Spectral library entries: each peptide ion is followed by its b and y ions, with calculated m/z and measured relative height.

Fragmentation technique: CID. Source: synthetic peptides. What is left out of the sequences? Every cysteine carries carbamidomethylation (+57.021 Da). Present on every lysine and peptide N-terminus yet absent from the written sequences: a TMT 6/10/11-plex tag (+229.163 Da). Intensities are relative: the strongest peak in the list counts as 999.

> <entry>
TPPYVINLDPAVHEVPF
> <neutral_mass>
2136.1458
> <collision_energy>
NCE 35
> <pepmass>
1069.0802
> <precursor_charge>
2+
peak_mz | Height | Ion
:--- | :--- | :---
331.2179 | 20 | b1
628.3090 | 20 | y5
688.3867 | 10 | b4
787.4551 | 20 | b5
823.9588 | 130 | b13(2+)
888.4801 | 669 | b14(2+)
895.4672 | 80 | y8
900.5392 | 30 | b6
903.9749 | 30 | y16(2+)
938.0143 | 999 | b15(2+)
986.5407 | 20 | b16(2+)
1010.4942 | 20 | y9
1014.5822 | 30 | b7
1127.6663 | 30 | b8
1242.6931 | 380 | b9
1410.7831 | 30 | b11
1509.8514 | 110 | b12
1806.9425 | 20 | y16
//

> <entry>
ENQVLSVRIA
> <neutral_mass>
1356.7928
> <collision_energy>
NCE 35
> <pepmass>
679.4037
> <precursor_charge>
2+
peak_mz | Height | Ion
:--- | :--- | :---
359.2128 | 140 | b1
458.3085 | 40 | y4
473.2557 | 60 | b2
545.3406 | 120 | y5
578.3378 | 999 | b8(2+)
601.3143 | 230 | b3
634.8798 | 180 | b9(2+)
658.4246 | 160 | y6
700.3827 | 260 | b4
757.4930 | 110 | y7
813.4668 | 300 | b5
885.5516 | 80 | y8
900.4988 | 170 | b6
999.5945 | 350 | y9
//

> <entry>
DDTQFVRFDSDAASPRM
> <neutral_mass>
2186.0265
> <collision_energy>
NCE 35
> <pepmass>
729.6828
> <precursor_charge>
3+
peak_mz | Height | Ion
:--- | :--- | :---
345.1971 | 84 | b1
403.2122 | 24 | y3
460.2241 | 217 | b2
490.2442 | 36 | y4
546.2878 | 96 | b7(2+)
561.2718 | 60 | b3
619.8220 | 36 | b8(2+)
626.7906 | 24 | y11(2+)
632.3185 | 518 | y6
676.3248 | 48 | y12(2+)
677.3354 | 638 | b9(2+)
689.3303 | 156 | b4
720.8515 | 96 | b10(2+)
747.3454 | 36 | y7
749.8590 | 24 | y13(2+)
778.3649 | 999 | b11(2+)
813.8883 | 96 | y14(2+)
834.3774 | 229 | y8
836.3987 | 108 | b5
849.4020 | 156 | b13(2+)
864.4121 | 385 | y15(2+)
892.9181 | 217 | b14(2+)
921.9256 | 96 | y16(2+)
935.4672 | 60 | b6
941.4445 | 24 | b15(2+)
949.4044 | 72 | y9
1096.4728 | 108 | y10
//

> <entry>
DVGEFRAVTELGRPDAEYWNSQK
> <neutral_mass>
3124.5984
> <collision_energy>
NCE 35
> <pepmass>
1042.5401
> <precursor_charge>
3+
peak_mz | Height | Ion
:--- | :--- | :---
345.1971 | 62 | b1
376.2757 | 62 | y1
591.3663 | 125 | y3
630.3297 | 187 | b4
705.4092 | 125 | y4
830.4544 | 62 | b13(2+)
878.9808 | 62 | b14(2+)
891.4886 | 187 | y5
933.4991 | 62 | b6
1012.0078 | 125 | y15(2+)
1054.5519 | 250 | y6
1061.5420 | 62 | y16(2+)
1097.0605 | 125 | y17(2+)
1183.5945 | 62 | y7
1248.6453 | 250 | y19(2+)
1254.6316 | 999 | y8
1313.1666 | 187 | y20(2+)
1333.6949 | 187 | b10
1466.7113 | 187 | y10
//

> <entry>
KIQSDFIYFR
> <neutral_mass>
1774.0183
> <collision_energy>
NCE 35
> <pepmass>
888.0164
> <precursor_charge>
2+
peak_mz | Height | Ion
:--- | :--- | :---
322.1874 | 20 | y2
485.2507 | 130 | y3
515.8185 | 170 | b5(2+)
587.4281 | 220 | b1
589.3527 | 250 | b6(2+)
598.3348 | 180 | y4
645.8947 | 340 | b7(2+)
700.5121 | 80 | b2
727.4264 | 270 | b8(2+)
745.4032 | 999 | y5
800.9606 | 100 | b9(2+)
828.5707 | 90 | b3
860.4301 | 70 | y6
915.6028 | 30 | b4
947.4622 | 70 | y7
1030.6298 | 899 | b5
1075.5208 | 80 | y8
1177.6981 | 80 | b6
1188.6047 | 180 | y9
1290.7822 | 170 | b7
1453.8456 | 40 | b8
1600.9139 | 100 | b9
//

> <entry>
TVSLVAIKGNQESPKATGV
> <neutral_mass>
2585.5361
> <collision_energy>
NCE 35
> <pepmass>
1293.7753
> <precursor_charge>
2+
peak_mz | Height | Ion
:--- | :--- | :---
430.2863 | 120 | b2
517.3184 | 250 | b3
630.4024 | 450 | b4
664.4393 | 10 | b9(2+)
704.4504 | 50 | y5
721.4608 | 10 | b10(2+)
729.4708 | 659 | b5
785.4901 | 120 | b11(2+)
800.5079 | 859 | b6
801.5032 | 879 | y6
837.4830 | 130 | y12(2+)
850.0114 | 60 | b12(2+)
888.5352 | 629 | y7
893.5273 | 180 | b13(2+)
913.5920 | 370 | b7
929.5436 | 230 | y14(2+)
979.0778 | 70 | y15(2+)
1017.5778 | 230 | y8
1035.6198 | 110 | y16(2+)
1079.1359 | 370 | y17(2+)
1120.6827 | 999 | b15(2+)
1128.6700 | 270 | y18(2+)
1145.6364 | 100 | y9
1156.2013 | 729 | b16(2+)
1206.7251 | 719 | b17(2+)
1235.2358 | 390 | b18(2+)
1259.6793 | 130 | y10
1270.8499 | 709 | b8
1316.7008 | 639 | y11
1327.8713 | 130 | b9
1441.9143 | 190 | b10
1569.9729 | 190 | b11
1673.9586 | 539 | y12
1699.0154 | 500 | b12
1786.0475 | 390 | b13
1787.0427 | 370 | y13
1858.0798 | 440 | y14
1883.1002 | 20 | b14
1957.1482 | 120 | y15
//

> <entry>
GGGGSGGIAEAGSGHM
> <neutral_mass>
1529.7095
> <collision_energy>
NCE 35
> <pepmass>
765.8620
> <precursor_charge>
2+
peak_mz | Height | Ion
:--- | :--- | :---
287.1917 | 103 | b1
344.1387 | 82 | y3
380.1581 | 10 | y8(2+)
401.2346 | 21 | b3
431.1707 | 62 | y4
458.2561 | 31 | b4
465.2109 | 10 | y10(2+)
488.1922 | 185 | y5
493.7216 | 21 | y11(2+)
537.2377 | 21 | y12(2+)
545.2881 | 51 | b5
559.2293 | 330 | y6
565.7484 | 21 | y13(2+)
602.3096 | 51 | b6
659.3310 | 299 | b7
688.2719 | 206 | y7
691.3365 | 999 | b15(2+)
759.3090 | 31 | y8
772.4151 | 185 | b8
843.4522 | 299 | b9
872.3931 | 10 | y9
929.4146 | 31 | y10
972.4948 | 598 | b10
986.4360 | 41 | y11
1043.5319 | 402 | b11
1073.4680 | 21 | y12
1100.5533 | 165 | b12
1187.5854 | 216 | b13
1244.6068 | 453 | b14
//

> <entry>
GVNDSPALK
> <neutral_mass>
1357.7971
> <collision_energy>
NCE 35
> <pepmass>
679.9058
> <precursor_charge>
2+
peak_mz | Height | Ion
:--- | :--- | :---
287.1917 | 50 | b1
376.2757 | 180 | y1
386.2601 | 60 | b2
489.3598 | 90 | y2
500.3030 | 60 | b3
560.3969 | 40 | y3
615.3300 | 999 | b4
657.4497 | 300 | y4
702.3620 | 140 | b5
744.4817 | 839 | y5
799.4147 | 10 | b6
859.5087 | 50 | y6
870.4518 | 80 | b7
973.5516 | 100 | y7
983.5359 | 110 | b8
1072.6200 | 20 | y8
//

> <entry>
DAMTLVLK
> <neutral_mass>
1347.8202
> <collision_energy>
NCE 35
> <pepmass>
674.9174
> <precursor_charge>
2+
peak_mz | Height | Ion
:--- | :--- | :---
345.1971 | 539 | b1
376.2757 | 669 | y1
416.2343 | 460 | b2
467.3039 | 20 | y6(2+)
489.3598 | 999 | y2
547.2748 | 569 | b3
588.4282 | 769 | y3
648.3224 | 619 | b4
701.5123 | 509 | y4
761.4065 | 689 | b5
802.5599 | 649 | y5
860.4749 | 929 | b6
933.6005 | 390 | y6
973.5590 | 430 | b7
1004.6376 | 390 | y7
//

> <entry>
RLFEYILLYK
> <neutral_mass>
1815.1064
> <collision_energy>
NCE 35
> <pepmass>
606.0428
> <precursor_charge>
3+
peak_mz | Height | Ion
:--- | :--- | :---
323.7155 | 20 | b3(2+)
326.7152 | 20 | y3(2+)
376.2757 | 340 | y1
383.2572 | 20 | y4(2+)
386.2713 | 20 | b1
388.2368 | 130 | b4(2+)
439.7993 | 10 | y5(2+)
469.7685 | 250 | b5(2+)
499.3554 | 30 | b2
521.3309 | 70 | y6(2+)
526.3105 | 240 | b6(2+)
539.3391 | 669 | y2
582.8525 | 999 | b7(2+)
585.8522 | 90 | y7(2+)
639.3946 | 549 | b8(2+)
652.4232 | 350 | y3
659.3864 | 10 | y8(2+)
715.9285 | 10 | y9(2+)
720.9263 | 70 | b9(2+)
765.5072 | 200 | y4
775.4664 | 30 | b4
878.5912 | 30 | y5
938.5297 | 60 | b5
1041.6545 | 20 | y6
1051.6138 | 80 | b6
1164.6979 | 50 | b7
1277.7819 | 10 | b8
//

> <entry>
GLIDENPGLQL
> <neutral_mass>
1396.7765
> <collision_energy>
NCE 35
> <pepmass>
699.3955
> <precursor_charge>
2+
peak_mz | Height | Ion
:--- | :--- | :---
260.1605 | 100 | y2
373.2445 | 10 | y3
400.2757 | 10 | b2
513.3598 | 390 | b3
527.3188 | 619 | y5
628.3867 | 30 | b4
641.3617 | 60 | y6
757.4293 | 90 | b5
871.4723 | 999 | b6
885.4312 | 30 | y8
1025.5465 | 160 | b8
1138.6306 | 470 | b9
//

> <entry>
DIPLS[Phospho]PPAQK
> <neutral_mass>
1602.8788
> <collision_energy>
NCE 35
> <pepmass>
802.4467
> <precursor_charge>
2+
peak_mz | Height | Ion
:--- | :--- | :---
345.1971 | 140 | b1
376.2757 | 140 | y1
458.2812 | 180 | b2
504.3343 | 30 | y2
555.3340 | 20 | b3
573.8097 | 20 | y8(2+)
575.3714 | 10 | y3
630.3517 | 30 | y9(2+)
668.4180 | 30 | b4
672.4242 | 30 | y4
769.4769 | 999 | y5
936.4753 | 20 | y6
1029.5220 | 20 | b7
1049.5593 | 50 | y7
1146.6122 | 100 | y8
1228.6177 | 30 | b9
1259.6962 | 30 | y9
//

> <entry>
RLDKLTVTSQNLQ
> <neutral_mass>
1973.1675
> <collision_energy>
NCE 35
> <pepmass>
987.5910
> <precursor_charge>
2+
peak_mz | Height | Ion
:--- | :--- | :---
386.2713 | 30 | b1
499.3554 | 20 | b2
593.3896 | 30 | b6(2+)
614.3823 | 340 | b3
642.9238 | 60 | b7(2+)
690.3417 | 10 | y6
693.4477 | 30 | b8(2+)
736.9637 | 20 | b9(2+)
800.9930 | 150 | b10(2+)
858.0144 | 999 | b11(2+)
890.4578 | 10 | y8
914.5565 | 609 | b12(2+)
971.6402 | 40 | b4
1084.7242 | 40 | b5
1185.7720 | 30 | b6
1284.8403 | 90 | b7
1360.7998 | 250 | y10
1385.8881 | 20 | b8
1472.9200 | 10 | b9
1475.8267 | 10 | y11
1600.9786 | 10 | b10
//

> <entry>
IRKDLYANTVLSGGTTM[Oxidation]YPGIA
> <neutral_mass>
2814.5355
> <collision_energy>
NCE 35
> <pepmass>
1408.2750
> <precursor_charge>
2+
peak_mz | Height | Ion
:--- | :--- | :---
873.5375 | 250 | b11(2+)
917.0535 | 83 | b12(2+)
945.5643 | 83 | b13(2+)
971.6402 | 999 | b4
974.0750 | 166 | b14(2+)
983.4503 | 83 | y10
1024.5989 | 250 | b15(2+)
1075.1227 | 250 | b16(2+)
1148.6404 | 500 | b17(2+)
1183.5664 | 416 | y12
1230.1721 | 833 | b18(2+)
1247.7876 | 333 | b6
1278.6985 | 83 | b19(2+)
1307.2092 | 500 | b20(2+)
1318.8247 | 250 | b7
1363.7512 | 999 | b21(2+)
1432.8677 | 166 | b8
1632.9838 | 416 | b10
1746.0679 | 500 | b11
1833.0999 | 166 | b12
1890.1213 | 83 | b13
//